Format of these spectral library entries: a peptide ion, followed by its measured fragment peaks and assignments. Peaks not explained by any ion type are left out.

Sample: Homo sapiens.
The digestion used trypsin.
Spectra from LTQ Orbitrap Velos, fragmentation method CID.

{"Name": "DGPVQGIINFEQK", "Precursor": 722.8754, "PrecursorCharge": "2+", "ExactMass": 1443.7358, "productMz": [252.098,270.108,325.187,341.182,351.166,369.176,386.203,404.213,479.223,480.210,497.235,537.229,538.791,551.283,554.255,628.337,636.851,648.296,649.329,650.319,665.323,667.341,762.414,778.409,780.424,877.440,891.495,894.471,931.488,948.514,1024.517,1041.535,1059.546,1076.573,1170.573,1175.640,1298.643], "abundance": [3,3,4,10,3,9,6,5,3,3,14,3,2,14,3,4,29,3,8,4,42,16,5,57,15,3,13,5,2,100,3,5,13,35,4,2,3], "annotation": ["b(3)-H2O","b(3)","PVQ internal","a(4)","b(4)-H2O","b(4)","y(3)-H2O","y(3)","b(5)-H2O","b(5)-NH3","b(5)","b(6)-NH3","y(9)(2+)","y(4)","b(6)","y(11)-NH3(2+)","y(11)(2+)","y(5)-NH3","b(7)-H2O","b(7)-NH3","y(5)","b(7)","b(8)-H2O","y(6)","b(8)","b(9)-NH3","y(7)","b(9)","y(8)-NH3","y(8)","b(10)-NH3","b(10)","y(9)-NH3","y(9)","b(11)","y(10)","b(12)"]}
Reliability: very strong

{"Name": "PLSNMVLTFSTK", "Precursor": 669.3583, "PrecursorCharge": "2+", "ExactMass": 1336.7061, "productMz": [211.143,248.159,298.174,335.191,394.205,395.189,412.216,482.259,515.263,525.246,526.231,543.257,555.287,565.296,583.306,611.824,620.830,624.315,625.299,642.326,660.353,678.379,696.390,737.396,738.385,755.409,795.458,838.444,856.450,926.497,985.510,1040.539,1109.561,1110.551,1127.570,1240.653], "abundance": [4,3,7,8,2,5,5,14,2,3,11,12,3,2,34,2,2,3,9,11,40,3,52,2,7,5,59,3,3,19,3,20,5,5,100,11], "annotation": ["b(2)","y(2)","b(3)","y(3)","b(4)-H2O","b(4)-NH3","b(4)","y(4)","a(5)","b(5)-H2O","b(5)-NH3","b(5)","y(10)-H2O(2+)","y(5)-H2O","y(5)","y(11)-H2O(2+)","y(11)(2+)","b(6)-H2O","b(6)-NH3","b(6)","precursor-H2O(2+)","y(6)-H2O","y(6)","b(7)-H2O","b(7)-NH3","b(7)","y(7)","b(8)-H2O","b(8)","y(8)","b(9)-H2O","y(9)","y(10)-H2O","y(10)-NH3","y(10)","y(11)"]}
Reliability: very strong

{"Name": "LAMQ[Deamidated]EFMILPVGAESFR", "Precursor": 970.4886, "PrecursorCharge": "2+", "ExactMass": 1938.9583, "productMz": [538.263,666.318,721.322,765.387,852.365,862.441,957.514,975.522,1060.525,1078.530,1088.608,1219.660,1366.714,1495.782], "abundance": [3,7,4,4,14,100,7,9,4,42,19,12,4,2], "annotation": ["y(4)","y(6)","b(6)","y(7)","b(7)","y(8)","y(9)-H2O","y(9)","b(9)-H2O","b(9)","y(10)","y(11)","y(12)","y(13)"]}
Reliability: strong

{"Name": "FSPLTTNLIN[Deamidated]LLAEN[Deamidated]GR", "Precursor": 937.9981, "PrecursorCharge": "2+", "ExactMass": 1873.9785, "productMz": [347.171,476.215,528.282,547.246,660.329,773.414,811.941,820.947,856.442,864.470,874.454,888.441,970.513,1001.530,1102.577,1114.607,1228.646,1328.730,1329.716,1430.745], "abundance": [4,3,3,14,8,5,17,100,6,5,5,23,3,24,5,8,10,8,14,14], "annotation": ["y(3)","y(4)","b(5)-H2O","y(5)","y(6)","y(7)","y(15)-H2O(2+)","y(15)(2+)","b(8)-H2O","y(16)(2+)","b(8)","y(8)","b(9)-NH3","y(9)","b(10)","y(10)","y(11)","b(12)","y(12)","y(13)"]}
Reliability: very strong